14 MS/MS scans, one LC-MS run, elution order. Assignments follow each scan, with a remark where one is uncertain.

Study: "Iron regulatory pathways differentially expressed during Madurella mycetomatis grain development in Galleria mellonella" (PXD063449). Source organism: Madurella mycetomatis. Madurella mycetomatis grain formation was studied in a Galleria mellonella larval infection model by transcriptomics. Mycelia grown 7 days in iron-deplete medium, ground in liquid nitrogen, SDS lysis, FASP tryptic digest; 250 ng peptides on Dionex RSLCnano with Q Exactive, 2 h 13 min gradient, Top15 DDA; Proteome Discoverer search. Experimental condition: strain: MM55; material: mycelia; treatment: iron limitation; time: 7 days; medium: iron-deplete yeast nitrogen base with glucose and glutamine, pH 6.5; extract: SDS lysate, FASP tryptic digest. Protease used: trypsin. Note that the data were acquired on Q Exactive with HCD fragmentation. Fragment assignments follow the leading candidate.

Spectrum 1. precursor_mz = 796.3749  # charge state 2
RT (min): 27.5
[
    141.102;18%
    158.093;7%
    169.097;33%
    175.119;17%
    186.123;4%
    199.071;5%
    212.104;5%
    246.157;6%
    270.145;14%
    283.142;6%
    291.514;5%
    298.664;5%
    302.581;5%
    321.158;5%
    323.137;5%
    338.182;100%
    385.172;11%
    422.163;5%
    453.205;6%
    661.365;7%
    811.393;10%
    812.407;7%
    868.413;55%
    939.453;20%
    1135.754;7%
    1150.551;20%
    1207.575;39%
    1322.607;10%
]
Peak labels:
175.119: y1 +R
338.182: y2 +Y
453.205: y3 +D
811.393: y7
868.413: y8 +G
939.453: y9 +A
1150.551: y11 +PN
1207.575: y12 +G
1322.607: y13 +N[Deamidated]
169.097: b2 +PA
270.145: b3 +T
385.172: b4 +N[Deamidated]
158.093: y1-NH3
321.158: y2-NH3
141.102: a2
212.104: int PN
283.142: int PNA
Possible peptides:
1. PATN[Deamidated]GPNAGSSALDYR, probability 90%
Cleavages seen: 10 of 15
Neutral mass: 1590.735 Da
Residues the ladder does not order: P1-A2, P6-N7, S10-L13

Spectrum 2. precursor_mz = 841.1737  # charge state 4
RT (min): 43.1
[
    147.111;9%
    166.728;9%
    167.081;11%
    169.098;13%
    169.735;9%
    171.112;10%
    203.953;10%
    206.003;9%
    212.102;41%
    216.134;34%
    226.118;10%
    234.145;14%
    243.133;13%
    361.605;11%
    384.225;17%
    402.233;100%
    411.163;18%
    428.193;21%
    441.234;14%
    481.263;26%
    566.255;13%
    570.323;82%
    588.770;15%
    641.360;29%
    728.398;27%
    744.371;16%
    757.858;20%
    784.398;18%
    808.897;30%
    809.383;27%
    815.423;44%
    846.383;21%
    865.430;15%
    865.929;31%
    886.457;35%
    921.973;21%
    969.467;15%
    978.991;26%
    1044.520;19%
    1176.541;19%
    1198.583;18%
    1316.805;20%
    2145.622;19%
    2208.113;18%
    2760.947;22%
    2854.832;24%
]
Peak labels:
147.111: y1 +K
234.145: y2 +S
402.233: y4 +PA
570.323: y6 +PA
641.360: y7 +A
728.398: y8 +S
815.423: y9 +S
886.457: y10 +A
1044.520: y12 +SA
216.134: b2 +SK
1176.541: b12
588.770: b12 2+
744.371: b15 2+ +PTI
808.897: b16 2+ +E
865.430: b17 2+ +L
921.973: b18 2+ +L
978.991: b19 2+ +N
384.225: y4-H2O
169.098: int AP
212.102: int NP
243.133: int IE
441.234: int EPTI
865.929: b17 2+ 13C
Possible peptides:
1. SKPSSSNSGSKEPTIELLNPN[Deamidated]FSAASSAPAPASK picked at isotope +2, probability 45%
2. SKPSSSNSGSKEPTIELLNPNFSAASSAPAPASK picked at isotope +3, probability 40%
Either deamidation, or the instrument picked a heavier isotope.
Neutral mass: 3360.666 Da (M+2 peak)

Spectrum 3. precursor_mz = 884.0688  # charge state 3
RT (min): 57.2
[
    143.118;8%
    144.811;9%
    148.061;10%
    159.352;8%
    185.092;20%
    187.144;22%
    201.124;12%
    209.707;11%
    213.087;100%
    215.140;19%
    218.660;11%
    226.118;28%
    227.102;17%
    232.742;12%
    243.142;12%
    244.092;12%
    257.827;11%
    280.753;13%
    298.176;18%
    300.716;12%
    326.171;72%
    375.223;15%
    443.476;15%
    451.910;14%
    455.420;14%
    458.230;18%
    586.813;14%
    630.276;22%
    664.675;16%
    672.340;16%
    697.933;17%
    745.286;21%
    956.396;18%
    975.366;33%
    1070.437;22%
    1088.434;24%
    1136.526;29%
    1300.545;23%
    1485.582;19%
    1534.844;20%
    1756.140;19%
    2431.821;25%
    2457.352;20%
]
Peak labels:
148.061: y1 +E
375.223: y3 +KV
1136.526: y10
630.276: b6
745.286: b7 +D
975.366: b9 +DD
1088.434: b10 +I
1070.437: b10-H2O
326.171: int DIP
Possible peptides:
1. GEKEADDDDIPDLVAGENFENKVE picked at isotope +2, probability 90%
Cleavages seen: 7 of 23
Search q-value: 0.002
Neutral mass: 2649.185 Da (M+2 peak)
Residues the ladder does not order: G1-D6, P11-V14, A15-N21, K22-V23

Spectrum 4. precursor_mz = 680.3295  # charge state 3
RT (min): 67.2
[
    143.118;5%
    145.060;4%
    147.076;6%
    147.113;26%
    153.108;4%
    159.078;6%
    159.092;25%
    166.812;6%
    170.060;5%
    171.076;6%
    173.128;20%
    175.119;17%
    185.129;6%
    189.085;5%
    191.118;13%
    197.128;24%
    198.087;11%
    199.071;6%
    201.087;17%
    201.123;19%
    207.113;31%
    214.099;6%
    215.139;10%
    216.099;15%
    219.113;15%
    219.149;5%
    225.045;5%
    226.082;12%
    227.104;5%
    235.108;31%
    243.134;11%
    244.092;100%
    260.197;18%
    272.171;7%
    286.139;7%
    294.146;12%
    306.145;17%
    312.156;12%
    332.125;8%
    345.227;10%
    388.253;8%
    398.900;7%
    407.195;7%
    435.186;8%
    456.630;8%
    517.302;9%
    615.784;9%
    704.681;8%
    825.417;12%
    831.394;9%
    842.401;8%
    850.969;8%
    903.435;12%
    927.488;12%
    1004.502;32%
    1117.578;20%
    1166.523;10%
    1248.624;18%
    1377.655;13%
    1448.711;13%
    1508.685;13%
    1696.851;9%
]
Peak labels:
147.113: y1 +K
260.197: y2 +L
388.253: y4 +GA
517.302: y5 +E
903.435: y8 +DRD
1004.502: y9 +T
1117.578: y10 +I
1248.624: y11 +M
1377.655: y12 +E
1448.711: y13 +A
244.092: b2 +N[Deamidated]Q
226.082: b2-H2O
216.099: a2
306.145: int SFA
332.125: int AEM
435.186: int SFAE
Possible peptides:
1. N[Deamidated]QISFAEMITDRDEGALK, probability 65%
2. NQ[Deamidated]ISFAEMITDRDEGALK, probability 25%
Neutral mass: 2037.967 Da

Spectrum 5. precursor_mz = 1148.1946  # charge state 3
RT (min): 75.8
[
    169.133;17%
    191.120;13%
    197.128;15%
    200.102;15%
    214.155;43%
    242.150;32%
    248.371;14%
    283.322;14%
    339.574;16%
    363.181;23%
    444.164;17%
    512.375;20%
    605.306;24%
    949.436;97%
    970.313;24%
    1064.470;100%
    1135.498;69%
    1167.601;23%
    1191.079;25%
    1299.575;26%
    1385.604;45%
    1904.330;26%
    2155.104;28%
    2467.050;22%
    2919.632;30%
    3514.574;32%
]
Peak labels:
363.181: y3 +MGR
605.306: y5 +IE
949.436: y9
1064.470: y10 +N[Deamidated]
1135.498: y11 +A
1385.604: y13 +SY
242.150: b2 +QI
2467.050: y23-H2O
214.155: a2
Possible peptides:
1. QILQTAWDHGIQTFDTAESYAN[Deamidated]GASEIEMGR picked at isotope +2, probability 60%
Neutral mass: 3441.562 Da (M+2 peak)

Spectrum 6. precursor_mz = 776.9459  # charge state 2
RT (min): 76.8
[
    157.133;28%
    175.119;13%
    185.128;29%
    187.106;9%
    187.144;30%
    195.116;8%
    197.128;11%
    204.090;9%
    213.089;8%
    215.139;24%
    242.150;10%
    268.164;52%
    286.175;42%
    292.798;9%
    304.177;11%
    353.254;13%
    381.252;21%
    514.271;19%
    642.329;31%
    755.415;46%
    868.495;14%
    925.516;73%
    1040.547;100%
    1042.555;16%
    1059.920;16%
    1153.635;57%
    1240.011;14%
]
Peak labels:
175.119: y1 +R
514.271: y5
642.329: y6 +Q
755.415: y7 +I
868.495: y8 +L
925.516: y9 +G
1040.547: y10 +D
1153.635: y11 +L
185.128: b2 +AL
286.175: b3 +T
268.164: b3-H2O
381.252: b4-H2O
157.133: a2
187.144: int LT-CO
197.128: int LT-H2O
215.139: int LT
242.150: int IQ
Possible peptides:
1. ALTLLDGLIQNAGPR picked at isotope +1, probability 99%
Cleavages seen: 10 of 14
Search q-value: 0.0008
Neutral mass: 1551.877 Da (M+1 peak)
Residues the ladder does not order: A1-L2, N11-P14

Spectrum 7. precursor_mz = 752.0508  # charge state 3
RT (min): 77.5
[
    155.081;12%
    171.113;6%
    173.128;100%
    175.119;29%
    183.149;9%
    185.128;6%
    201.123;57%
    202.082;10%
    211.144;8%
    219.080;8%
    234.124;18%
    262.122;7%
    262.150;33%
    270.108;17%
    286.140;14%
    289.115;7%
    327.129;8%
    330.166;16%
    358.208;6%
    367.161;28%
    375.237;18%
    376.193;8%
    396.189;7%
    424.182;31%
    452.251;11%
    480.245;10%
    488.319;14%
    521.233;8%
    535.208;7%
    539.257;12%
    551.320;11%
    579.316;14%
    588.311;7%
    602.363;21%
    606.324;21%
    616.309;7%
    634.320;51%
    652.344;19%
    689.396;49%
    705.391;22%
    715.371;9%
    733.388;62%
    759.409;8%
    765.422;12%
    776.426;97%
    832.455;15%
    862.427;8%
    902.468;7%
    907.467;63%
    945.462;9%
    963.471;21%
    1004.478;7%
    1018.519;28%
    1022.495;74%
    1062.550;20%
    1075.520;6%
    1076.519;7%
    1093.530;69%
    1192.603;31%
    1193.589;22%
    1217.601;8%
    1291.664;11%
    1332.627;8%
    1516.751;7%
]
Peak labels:
175.119: y1 +R
262.150: y2 +S
375.237: y3 +L
488.319: y4 +I
602.363: y5 +N
689.396: y6 +S
776.426: y7 +S
907.467: y8 +M
1022.495: y9 +D
1093.530: y10 +A
1192.603: y11 +V
1291.664: y12 +V
201.123: b2 +SL
330.166: b3 +E
963.471: b10
1062.550: b11 +V
358.208: y3-NH3
759.409: y7-NH3
1004.478: y9-H2O
1075.520: y10-H2O
1018.519: y20-H2O 2+
945.462: b10-H2O
173.128: a2
155.081: int PG
171.113: int VA
183.149: int PI-CO
202.082: int SN
211.144: int PI
219.080: int MS
270.108: int GPN[Deamidated]
286.140: int VAD
289.115: int SSN
327.129: int GPN[Deamidated]G
367.161: int PGPN[Deamidated]
424.182: int PGPN[Deamidated]G
480.245: int PN[Deamidated]GPI
521.233: int PGPN[Deamidated]GP
579.316: int PN[Deamidated]GPIV
1076.519: y10-H2O 13C
Possible peptides:
1. SLEPGPN[Deamidated]GPIVVADMSSNILSR, probability 90%
Cleavages seen: 14 of 21
Neutral mass: 2253.131 Da
Residues the ladder does not order: S1-L2, P4-I10

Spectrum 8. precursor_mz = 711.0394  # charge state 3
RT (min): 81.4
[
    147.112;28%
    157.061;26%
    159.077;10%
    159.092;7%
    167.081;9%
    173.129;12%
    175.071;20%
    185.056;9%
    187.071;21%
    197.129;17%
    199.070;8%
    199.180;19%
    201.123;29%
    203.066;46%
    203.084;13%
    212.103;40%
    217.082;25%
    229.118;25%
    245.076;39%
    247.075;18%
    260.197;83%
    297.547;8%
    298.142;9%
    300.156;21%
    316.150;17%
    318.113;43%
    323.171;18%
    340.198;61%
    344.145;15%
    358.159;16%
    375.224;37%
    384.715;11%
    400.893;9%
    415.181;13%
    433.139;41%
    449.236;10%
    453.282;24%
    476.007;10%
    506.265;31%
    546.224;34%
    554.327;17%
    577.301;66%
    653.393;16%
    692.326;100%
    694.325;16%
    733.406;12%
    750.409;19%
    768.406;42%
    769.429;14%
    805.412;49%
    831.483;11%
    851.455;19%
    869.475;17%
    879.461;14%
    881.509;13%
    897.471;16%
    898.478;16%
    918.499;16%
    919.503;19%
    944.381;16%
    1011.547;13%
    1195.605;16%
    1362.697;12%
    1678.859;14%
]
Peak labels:
147.112: y1 +K
260.197: y2 +L
375.224: y3 +D
506.265: y4 +M
577.301: y5 +A
692.326: y6 +D
805.412: y7 +I
918.499: y8 +L
203.066: b2 +SD
316.150: b3 +L
384.715: b7 2+
869.475: b8 +T
185.056: b2-H2O
298.142: b3-H2O
750.409: b7-H2O
851.455: b8-H2O
768.406: b14-H2O 2+
175.071: a2
159.077: int DA-CO
173.129: int TV-CO
187.071: int DA
201.123: int TV
203.084: int AM
212.103: int PN
217.082: int DE-CO
229.118: int DL
245.076: int DE
247.075: int MD
300.156: int IDA
318.113: int DAM
340.198: int PNK
344.145: int VDE
358.159: int DEL
433.139: int DAMD
453.282: int LPNK
554.327: int PNKLT
919.503: y8 13C
Possible peptides:
1. SDLPNKLTVDELIDAMDLK picked at isotope +1, probability 99%
Cleavages seen: 12 of 18
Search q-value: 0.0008
Neutral mass: 2130.096 Da (M+1 peak)
Residues the ladder does not order: S1-D2, P4-L7, V9-E11

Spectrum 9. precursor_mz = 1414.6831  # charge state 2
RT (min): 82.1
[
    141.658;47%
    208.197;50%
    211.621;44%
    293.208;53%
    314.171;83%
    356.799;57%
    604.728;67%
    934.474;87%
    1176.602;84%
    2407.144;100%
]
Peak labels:
934.474: y9
1176.602: y11 +EL
314.171: b3 +VVD
Possible peptides:
1. VVDVSYGGEN[Deamidated]GFNQAIELSSETLGNVK picked at isotope +1, probability 45%
2. VVDVSYGGENGFN[Deamidated]QAIELSSETLGNVK picked at isotope +1, probability 10%
Neutral mass: 2827.352 Da (M+1 peak)

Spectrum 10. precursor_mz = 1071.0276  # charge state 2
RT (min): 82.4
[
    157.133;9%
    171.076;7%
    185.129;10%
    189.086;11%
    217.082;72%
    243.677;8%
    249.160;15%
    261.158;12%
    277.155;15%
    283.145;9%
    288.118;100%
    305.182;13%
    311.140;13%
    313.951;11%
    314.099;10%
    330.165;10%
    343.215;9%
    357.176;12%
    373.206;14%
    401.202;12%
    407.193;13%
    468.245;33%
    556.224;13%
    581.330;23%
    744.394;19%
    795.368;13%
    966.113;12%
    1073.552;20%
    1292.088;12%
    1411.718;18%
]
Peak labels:
305.182: y3 +GTK
468.245: y4 +Y
581.330: y5 +L
744.394: y6 +Y
1073.552: y9 +SEL
217.082: b2 +TD
288.118: b3 +A
401.202: b4 +I
1411.718: y12-H2O
189.086: a2
373.206: a4
157.133: int AI-CO
185.129: int AI
249.160: int YI-CO
261.158: int IF
277.155: int YI
283.145: int FY-CO
311.140: int FY
330.165: int SEL
357.176: int IQD
Possible peptides:
1. TDAIFYIQDSELYLYGTK picked at isotope +1, probability 90%
Cleavages seen: 8 of 17
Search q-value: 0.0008
Neutral mass: 2140.041 Da (M+1 peak)
Residues the ladder does not order: T1-D2, F5-D9, S10-L12, G16-K18

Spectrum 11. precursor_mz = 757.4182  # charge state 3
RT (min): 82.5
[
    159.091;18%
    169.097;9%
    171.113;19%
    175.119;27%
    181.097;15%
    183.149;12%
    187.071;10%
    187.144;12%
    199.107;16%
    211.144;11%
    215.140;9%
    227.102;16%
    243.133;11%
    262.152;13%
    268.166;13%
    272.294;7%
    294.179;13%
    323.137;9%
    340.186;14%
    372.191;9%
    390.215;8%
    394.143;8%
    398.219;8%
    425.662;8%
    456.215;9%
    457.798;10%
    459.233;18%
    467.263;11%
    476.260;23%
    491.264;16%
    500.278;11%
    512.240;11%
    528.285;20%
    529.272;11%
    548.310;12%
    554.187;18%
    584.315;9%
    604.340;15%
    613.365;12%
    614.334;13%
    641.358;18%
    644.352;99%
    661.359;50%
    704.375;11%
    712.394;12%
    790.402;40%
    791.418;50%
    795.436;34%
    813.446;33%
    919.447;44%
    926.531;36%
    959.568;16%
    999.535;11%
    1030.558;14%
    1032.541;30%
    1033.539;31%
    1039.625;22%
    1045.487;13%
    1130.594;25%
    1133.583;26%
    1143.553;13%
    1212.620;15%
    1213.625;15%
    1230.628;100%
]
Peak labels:
175.119: y1 +R
262.152: y2 +S
491.264: y4 +QT
604.340: y5 +L
661.359: y6 +G
790.402: y7 +E
919.447: y8 +E
1032.541: y9 +L
1133.583: y10 +T
1230.628: y11 +P
372.191: b4
528.285: b6 +GV
641.358: b7 +L
712.394: b8 +A
813.446: b9 +T
926.531: b10 +L
1039.625: b11 +L
1212.620: y11-H2O
1213.625: y11-NH3
795.436: b9-H2O
398.219: b9-H2O 2+
613.365: a7
171.113: int GL
181.097: int PT-H2O
183.149: int LP-CO
187.071: int EG
187.144: int TL-CO
199.107: int PT
211.144: int LP
215.140: int TL
243.133: int LE
1033.539: y9 13C
Possible peptides:
1. KAGDGVLATLLPTLEEGLQTSR picked at isotope +1, probability 99%
Cleavages seen: 16 of 21
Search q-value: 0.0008
Neutral mass: 2269.233 Da (M+1 peak)
Residues the ladder does not order: K1-D4, G5-V6, Q19-T20

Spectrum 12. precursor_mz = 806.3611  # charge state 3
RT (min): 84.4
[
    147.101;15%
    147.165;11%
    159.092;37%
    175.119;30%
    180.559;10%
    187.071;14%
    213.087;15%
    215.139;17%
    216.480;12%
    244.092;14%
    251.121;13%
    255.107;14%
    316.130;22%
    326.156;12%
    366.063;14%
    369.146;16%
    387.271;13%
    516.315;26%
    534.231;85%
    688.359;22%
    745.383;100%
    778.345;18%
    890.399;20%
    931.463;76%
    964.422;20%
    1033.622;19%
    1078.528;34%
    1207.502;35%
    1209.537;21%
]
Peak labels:
175.119: y1 +R
387.271: y3 +VL
516.315: y4 +E
688.359: y6 +GD
745.383: y7 +G
931.463: y8 +W
1078.528: y9 +F
534.231: b4
778.345: b6 +PF
964.422: b8 +GE
1207.502: b11 +GGE
255.107: b2-NH3
187.071: int GE
213.087: int DP
244.092: int GEG
159.092: imm. W
Possible peptides:
1. DRFDPFGEGGEMFWGGDEVLR picked at isotope +1, probability 99%
Cleavages seen: 11 of 20
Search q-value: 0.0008
Neutral mass: 2416.061 Da (M+1 peak)
Residues the ladder does not order: D1-D4, P5-F6, G7-E8, G9-E11, G16-D17, V19-L20

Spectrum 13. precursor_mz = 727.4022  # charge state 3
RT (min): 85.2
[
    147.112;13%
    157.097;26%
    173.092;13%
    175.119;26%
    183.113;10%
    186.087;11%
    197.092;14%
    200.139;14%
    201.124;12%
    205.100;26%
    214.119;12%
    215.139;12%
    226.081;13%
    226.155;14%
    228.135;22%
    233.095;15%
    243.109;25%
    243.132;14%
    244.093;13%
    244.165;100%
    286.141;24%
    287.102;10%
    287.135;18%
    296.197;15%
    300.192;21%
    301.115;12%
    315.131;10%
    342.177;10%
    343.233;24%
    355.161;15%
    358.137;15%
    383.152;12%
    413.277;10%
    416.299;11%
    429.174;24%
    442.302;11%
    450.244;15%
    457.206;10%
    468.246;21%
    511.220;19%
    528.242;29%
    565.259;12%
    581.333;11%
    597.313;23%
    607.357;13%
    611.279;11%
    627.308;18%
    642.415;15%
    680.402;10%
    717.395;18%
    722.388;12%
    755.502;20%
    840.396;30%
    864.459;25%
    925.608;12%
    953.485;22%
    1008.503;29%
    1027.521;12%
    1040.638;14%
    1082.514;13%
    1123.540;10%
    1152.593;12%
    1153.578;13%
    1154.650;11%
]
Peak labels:
147.112: y1 +K
244.165: y2 +P
343.233: y3 +V
442.302: y4 +V
642.415: y6 +SL
755.502: y7 +L
925.608: y9 +GI
1040.638: y10 +N[Deamidated]
214.119: b2 +VN
342.177: b3 +Q
457.206: b4 +D
528.242: b5 +A
627.308: b6 +V
226.155: y2-H2O
197.092: b2-NH3
511.220: b5-NH3
1008.503: b10-H2O
1123.540: b11-NH3
286.141: int DAV
287.135: int TAN
296.197: int VVP
300.192: int SLV
315.131: int QDA
358.137: int NQD
413.277: int LSLV
429.174: int NQDA
Possible peptides:
1. VNQDAVTANLNN[Deamidated]GILSLVVPK, probability 85%
Cleavages seen: 13 of 20
Neutral mass: 2179.185 Da
Residues the ladder does not order: V1-N2, T7-N11, G13-I14, S16-L17

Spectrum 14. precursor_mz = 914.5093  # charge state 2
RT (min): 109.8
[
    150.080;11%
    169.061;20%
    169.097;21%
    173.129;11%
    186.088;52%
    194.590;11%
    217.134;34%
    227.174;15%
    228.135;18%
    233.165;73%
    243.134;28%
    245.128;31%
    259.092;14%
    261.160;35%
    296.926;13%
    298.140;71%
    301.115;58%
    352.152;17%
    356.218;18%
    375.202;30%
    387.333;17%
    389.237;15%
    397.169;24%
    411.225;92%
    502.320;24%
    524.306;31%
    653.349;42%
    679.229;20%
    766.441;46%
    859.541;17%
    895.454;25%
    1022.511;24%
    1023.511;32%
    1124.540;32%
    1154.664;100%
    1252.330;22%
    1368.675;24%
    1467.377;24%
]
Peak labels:
389.237: y3 +LEK
502.320: y4 +L
1154.664: y10
261.160: b2 +FL
375.202: b3 +N
233.165: a2
298.140: int PAE
301.115: int NAD
356.218: int ELI
411.225: int LPAE
524.306: int PAELI
653.349: int PAELIE
Possible peptides:
1. FLNADLPAELIELLEK, probability 85%
Cleavages seen: 5 of 15
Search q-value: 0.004
Neutral mass: 1827.004 Da
Cleavage: one end was not made by the enzyme
Residues the ladder does not order: F1-L2, A4-L6, P7-E12, L14-K16